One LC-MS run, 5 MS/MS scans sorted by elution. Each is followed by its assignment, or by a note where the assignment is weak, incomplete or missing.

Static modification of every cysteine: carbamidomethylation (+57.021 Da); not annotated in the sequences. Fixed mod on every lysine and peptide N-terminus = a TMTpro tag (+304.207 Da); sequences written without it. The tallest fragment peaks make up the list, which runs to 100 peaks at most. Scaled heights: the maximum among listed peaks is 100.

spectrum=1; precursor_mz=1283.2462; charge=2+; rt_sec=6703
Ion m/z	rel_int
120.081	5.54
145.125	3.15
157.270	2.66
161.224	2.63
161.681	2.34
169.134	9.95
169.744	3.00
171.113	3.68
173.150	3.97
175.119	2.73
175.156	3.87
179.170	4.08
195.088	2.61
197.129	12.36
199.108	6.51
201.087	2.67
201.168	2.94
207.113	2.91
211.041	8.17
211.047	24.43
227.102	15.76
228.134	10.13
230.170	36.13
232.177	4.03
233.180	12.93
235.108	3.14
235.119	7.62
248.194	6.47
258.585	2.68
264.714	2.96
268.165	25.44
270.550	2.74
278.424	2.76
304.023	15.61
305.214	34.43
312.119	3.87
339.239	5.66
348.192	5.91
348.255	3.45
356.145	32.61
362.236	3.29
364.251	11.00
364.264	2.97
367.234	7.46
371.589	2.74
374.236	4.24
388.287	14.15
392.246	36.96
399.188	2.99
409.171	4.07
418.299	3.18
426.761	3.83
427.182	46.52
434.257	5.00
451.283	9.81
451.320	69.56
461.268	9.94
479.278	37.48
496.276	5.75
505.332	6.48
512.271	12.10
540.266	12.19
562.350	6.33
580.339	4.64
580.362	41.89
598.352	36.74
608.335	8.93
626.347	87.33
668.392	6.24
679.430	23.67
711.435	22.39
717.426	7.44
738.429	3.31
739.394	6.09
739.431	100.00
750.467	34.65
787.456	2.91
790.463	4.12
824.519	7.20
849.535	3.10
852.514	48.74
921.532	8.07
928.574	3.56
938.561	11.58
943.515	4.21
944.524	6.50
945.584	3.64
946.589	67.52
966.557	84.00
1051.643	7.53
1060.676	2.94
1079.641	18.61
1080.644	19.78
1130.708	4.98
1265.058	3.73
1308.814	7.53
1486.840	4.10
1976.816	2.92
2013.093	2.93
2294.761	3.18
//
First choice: SSFLLNLPEEAIPVAVEK selected as M+1 - very high, 99%
Ions assigned: b4 (739.431), b3 (626.347), b6 (966.557), y1 (451.320), y6 (946.589), b5 (852.514), int PEEA (427.182), y2 (580.362), b2 (479.278), b1 (392.246), a3 (598.352), y4 (750.467), intact tag (305.214), int PEE (356.145), int PVA (268.165), y3 (679.430), a4 (711.435), b7 13C (1080.644), b7 (1079.641), int PE (227.102), int PV (197.129), int PEEAI (540.266), a6 (938.561), a1 (364.251), int LN (228.134), int PV-CO (169.134), b2-H2O (461.268), a2 (451.283), b3-H2O (608.335), a7 (1051.643), int PVAV (367.234), a5 (824.519), int PE-CO (199.108), y2-H2O (562.350), int SFL (348.192), int PVAVE (496.276), Imm-F (120.081), y8 (1130.708), int VA (171.113), y6-H2O (928.574), int SF (235.108), y5 (849.535), int SF-CO (207.113), int EA (201.087)

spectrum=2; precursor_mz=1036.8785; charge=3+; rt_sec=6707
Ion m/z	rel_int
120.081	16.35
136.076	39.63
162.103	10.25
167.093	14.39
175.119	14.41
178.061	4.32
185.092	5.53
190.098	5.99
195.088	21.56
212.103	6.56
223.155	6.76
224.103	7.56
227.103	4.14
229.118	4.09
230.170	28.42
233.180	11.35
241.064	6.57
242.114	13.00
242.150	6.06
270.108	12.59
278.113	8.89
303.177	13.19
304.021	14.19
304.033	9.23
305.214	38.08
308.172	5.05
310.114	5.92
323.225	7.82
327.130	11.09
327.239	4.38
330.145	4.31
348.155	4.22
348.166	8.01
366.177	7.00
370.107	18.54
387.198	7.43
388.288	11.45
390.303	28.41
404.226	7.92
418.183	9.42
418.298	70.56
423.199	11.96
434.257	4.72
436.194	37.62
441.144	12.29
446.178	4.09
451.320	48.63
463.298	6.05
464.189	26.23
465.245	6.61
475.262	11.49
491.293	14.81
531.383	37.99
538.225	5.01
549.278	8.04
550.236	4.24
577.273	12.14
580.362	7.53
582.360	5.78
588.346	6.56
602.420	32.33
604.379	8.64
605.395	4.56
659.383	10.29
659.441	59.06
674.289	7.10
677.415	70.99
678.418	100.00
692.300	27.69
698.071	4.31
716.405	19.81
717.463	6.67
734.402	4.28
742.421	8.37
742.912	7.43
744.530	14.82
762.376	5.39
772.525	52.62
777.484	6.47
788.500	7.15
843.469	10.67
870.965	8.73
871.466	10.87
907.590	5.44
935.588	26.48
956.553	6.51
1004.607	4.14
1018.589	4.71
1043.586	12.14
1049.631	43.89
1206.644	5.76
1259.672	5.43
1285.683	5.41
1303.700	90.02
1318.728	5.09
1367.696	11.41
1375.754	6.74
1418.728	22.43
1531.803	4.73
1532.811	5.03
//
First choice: ILAGLYNPGDGHIDPYSLTM[Oxidation]ALATGAR selected as M+1 - very high, 99%
Ions assigned: y13-CH4SO (1303.700), b1 (418.298), b4 (659.441), b5 (772.525), b7 (1049.631), Imm-Y (136.076), intact tag (305.214), b2 (531.383), b3 (602.420), a1 (390.303), b6 (935.588), int PGDGH (464.189), y14-CH4SO (1418.728), a5 (744.530), y1 (175.119), y3 (303.177), int PGD (270.108), int PGDGHI (577.273), y11-CH4SO (1043.586), int DGHI (423.199), y5 (475.262), y13 (1367.696), int PGDG (327.130), b14(2+) 13C (871.466), y9-CH4SO (843.469), y7 (659.383), b14(2+) (870.965), y8-CH4SO (742.421), y4 (404.226), y4-NH3 (387.198), int HID (366.177), b11 (1375.754), y6 (588.346), y10-CH4SO (956.553), int LAG (242.150), int DGH (310.114), y12-CH4SO (1206.644), a6 (907.590), b10 (1318.728), int GHI (308.172), y15-CH4SO 13C (1532.811), y15-CH4SO (1531.803), int PYS-H2O (330.145), int PYS (348.155)

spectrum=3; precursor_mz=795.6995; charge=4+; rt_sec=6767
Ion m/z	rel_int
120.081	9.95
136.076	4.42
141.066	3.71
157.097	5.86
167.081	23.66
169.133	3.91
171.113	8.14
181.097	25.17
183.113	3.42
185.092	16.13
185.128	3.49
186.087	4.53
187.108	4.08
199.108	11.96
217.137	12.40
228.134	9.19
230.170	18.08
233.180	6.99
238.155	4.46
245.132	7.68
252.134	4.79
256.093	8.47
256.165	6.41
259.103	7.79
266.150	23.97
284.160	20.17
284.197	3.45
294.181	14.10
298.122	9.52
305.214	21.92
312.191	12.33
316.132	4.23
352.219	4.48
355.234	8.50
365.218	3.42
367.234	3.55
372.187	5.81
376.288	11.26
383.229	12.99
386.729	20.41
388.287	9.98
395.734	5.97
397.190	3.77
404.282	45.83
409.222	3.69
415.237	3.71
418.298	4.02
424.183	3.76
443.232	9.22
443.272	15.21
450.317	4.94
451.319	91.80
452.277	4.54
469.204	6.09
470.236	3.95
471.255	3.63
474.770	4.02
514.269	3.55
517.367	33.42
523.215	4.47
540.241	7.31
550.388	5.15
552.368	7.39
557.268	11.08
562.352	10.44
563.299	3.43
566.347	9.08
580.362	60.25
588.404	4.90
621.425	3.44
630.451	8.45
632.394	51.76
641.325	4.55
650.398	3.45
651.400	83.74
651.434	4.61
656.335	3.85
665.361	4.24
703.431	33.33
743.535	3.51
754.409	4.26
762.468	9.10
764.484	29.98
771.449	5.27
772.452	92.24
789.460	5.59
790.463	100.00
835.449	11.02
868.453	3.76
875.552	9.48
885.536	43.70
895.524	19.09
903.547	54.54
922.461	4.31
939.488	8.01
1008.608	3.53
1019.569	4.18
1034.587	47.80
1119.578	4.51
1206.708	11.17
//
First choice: VIDASIMPSVVSGNLNAPTIMIAEK selected as M+1 - very high, 98%
Ions assigned: b5 (790.463), b5-H2O (772.452), y1 (451.319), y3 (651.400), y2 (580.362), b6 (903.547), b3 (632.394), b7 (1034.587), b1 (404.282), b6-H2O (885.536), b2 (517.367), b4 (703.431), y4 (764.484), int PT-H2O (181.097), int PSV-H2O (266.150), int PS-H2O (167.081), intact tag (305.214), int PSV (284.160), y5 (895.524), int PS (185.092), int PTI-H2O (294.181), int PSVV (383.229), int IM-CO (217.137), int PTI (312.191), int PT (199.108), a1 (376.288), y8 (1206.708), y2-H2O (562.352), int MPS-H2O (298.122), a6 (875.552), int PTIM (443.232), int NL (228.134), a5 (762.468), int PT-CO (171.113), int SGN (259.103), int IM (245.132), int PS-CO (157.097), int SGNL (372.187), int NA (186.087), int MPS (316.132), int SV (187.108), y6 (1008.608), int IA (185.128)

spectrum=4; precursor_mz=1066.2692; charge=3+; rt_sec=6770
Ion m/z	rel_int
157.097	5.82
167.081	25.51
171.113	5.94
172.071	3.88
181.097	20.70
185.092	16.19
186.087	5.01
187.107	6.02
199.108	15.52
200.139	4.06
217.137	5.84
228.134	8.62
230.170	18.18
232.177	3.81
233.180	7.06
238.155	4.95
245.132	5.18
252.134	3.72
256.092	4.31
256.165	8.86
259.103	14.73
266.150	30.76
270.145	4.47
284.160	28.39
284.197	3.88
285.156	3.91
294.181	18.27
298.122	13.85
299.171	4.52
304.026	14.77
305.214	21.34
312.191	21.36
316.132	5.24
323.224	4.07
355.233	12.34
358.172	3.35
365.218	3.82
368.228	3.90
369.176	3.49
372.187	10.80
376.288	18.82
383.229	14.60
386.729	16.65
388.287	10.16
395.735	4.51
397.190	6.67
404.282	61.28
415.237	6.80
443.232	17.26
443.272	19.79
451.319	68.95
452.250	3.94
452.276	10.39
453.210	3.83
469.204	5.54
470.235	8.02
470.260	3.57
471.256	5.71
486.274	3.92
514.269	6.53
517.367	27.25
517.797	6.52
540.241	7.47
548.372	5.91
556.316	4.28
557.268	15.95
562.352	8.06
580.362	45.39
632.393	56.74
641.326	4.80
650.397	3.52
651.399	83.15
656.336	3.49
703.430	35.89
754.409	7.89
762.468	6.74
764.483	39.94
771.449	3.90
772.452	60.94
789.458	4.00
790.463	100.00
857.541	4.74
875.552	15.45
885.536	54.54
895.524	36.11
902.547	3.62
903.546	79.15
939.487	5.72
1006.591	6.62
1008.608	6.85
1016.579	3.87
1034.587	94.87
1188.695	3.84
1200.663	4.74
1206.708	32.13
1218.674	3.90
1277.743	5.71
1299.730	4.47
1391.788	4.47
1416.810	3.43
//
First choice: VIDASIMP[Oxidation]SVVSGNLNAPTIMIAEK selected as M+2 - high, 85% or something unlisted - very low, 15%
Ions assigned: b5 (790.463), b7 (1034.587), y3 (651.399), b6 (903.546), y1 (451.319), b1 (404.282), b5-H2O (772.452), b3 (632.393), b6-H2O (885.536), y2 (580.362), y4 (764.483), y5 (895.524), b4 (703.430), y8 (1206.708), b2 (517.367), int PTI (312.191), intact tag (305.214), int PT-H2O (181.097), a1 (376.288), int PTI-H2O (294.181), int PTIM (443.232), int PT (199.108), a6 (875.552), int SGN (259.103), int APTI (383.229), int SGNL (372.187), int NL (228.134), y2-H2O (562.352), y6 (1008.608), a5 (762.468), a7 (1006.591), int SV (187.107), int PT-CO (171.113), int IM-CO (217.137), y9 (1277.743), int IM (245.132), int NA (186.087), int LNA (299.171), y10 (1391.788), int APT (270.145), int PTIMI (556.316), int NL-CO (200.139), int GNL (285.156), int GN (172.071), b7-H2O (1016.579), y8-H2O (1188.695), int APT-H2O (252.134), int VSGN (358.172)

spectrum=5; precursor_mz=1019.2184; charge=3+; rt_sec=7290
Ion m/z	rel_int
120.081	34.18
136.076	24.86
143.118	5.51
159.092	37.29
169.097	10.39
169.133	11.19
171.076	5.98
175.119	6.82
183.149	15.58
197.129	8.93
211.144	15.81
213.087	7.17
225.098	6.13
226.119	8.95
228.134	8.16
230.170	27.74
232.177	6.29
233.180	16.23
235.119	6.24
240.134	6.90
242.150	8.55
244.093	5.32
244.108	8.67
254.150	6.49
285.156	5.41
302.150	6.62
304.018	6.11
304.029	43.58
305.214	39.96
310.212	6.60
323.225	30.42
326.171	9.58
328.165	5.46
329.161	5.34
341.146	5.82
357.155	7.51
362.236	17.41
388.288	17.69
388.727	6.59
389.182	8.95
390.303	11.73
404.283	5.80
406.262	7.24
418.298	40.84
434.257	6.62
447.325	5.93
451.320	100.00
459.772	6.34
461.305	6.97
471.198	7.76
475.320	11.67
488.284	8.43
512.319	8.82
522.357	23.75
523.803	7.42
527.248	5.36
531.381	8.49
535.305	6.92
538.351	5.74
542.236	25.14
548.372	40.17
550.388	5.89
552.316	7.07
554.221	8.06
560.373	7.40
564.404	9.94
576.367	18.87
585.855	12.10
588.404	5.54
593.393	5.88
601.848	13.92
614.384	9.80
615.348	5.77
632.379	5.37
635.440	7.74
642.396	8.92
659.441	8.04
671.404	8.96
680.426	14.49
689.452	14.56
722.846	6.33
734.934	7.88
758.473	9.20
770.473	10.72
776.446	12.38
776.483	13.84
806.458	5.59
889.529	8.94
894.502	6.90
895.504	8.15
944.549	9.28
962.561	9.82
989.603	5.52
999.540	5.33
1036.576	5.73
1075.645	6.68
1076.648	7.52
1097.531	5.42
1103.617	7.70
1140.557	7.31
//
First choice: GLTLSWIGDGNNILHSIM[Oxidation]MSAAK selected as M+2 - low, 40% or GLTLSWIGDGNNILHSIMM[Oxidation]SAAK selected as M+2 - very low, 35% or GLTLSWIGDGN[Deamidated]NILHSIM[Oxidation]MSAAK selected as M+1 - very low, 10% or GLTLSWIGDGNN[Deamidated]ILHSIM[Oxidation]MSAAK selected as M+1 - very low, 10%
Ions assigned, taking the likeliest candidate: y1 (451.320), a3 (548.372), intact tag (305.214), Imm-W (159.092), y2 (522.357), b3 (576.367), b1 (362.236), b4 (689.452), y4 (680.426), b5 (776.483), b2 (475.320), b6 (962.561), b6-H2O (944.549), b5-H2O (758.473), y6-CH4SO 13C (895.504), b7 13C (1076.648), y6-CH4SO (894.502), b7 (1075.645), a2 (447.325), y3 (593.393)

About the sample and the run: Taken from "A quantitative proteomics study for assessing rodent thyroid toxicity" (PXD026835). The biological material was derived from Rattus norvegicus. Experimental condition: strain: Wistar (RjHan:WI), male; material: liver; fraction: 1. Protease: trypsin. These are HCD spectra acquired on Q Exactive HF.